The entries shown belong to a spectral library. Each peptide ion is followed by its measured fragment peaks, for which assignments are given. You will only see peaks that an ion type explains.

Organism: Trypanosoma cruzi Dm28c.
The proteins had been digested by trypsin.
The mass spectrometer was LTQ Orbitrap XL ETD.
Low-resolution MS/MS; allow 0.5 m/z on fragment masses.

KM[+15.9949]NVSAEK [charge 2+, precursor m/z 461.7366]
[147.16:198] y1
[347.21:163] y3
[416.19:348] y4-H2O
[434.30:716] y4
[533.33:150] y5
[647.31:885] y6 or b6
[759.35:217] b7-NH3
[760.27:114] b7-NH3 isotope
[794.35:999] y7
[795.40:443] y7 isotope
Reliability: confident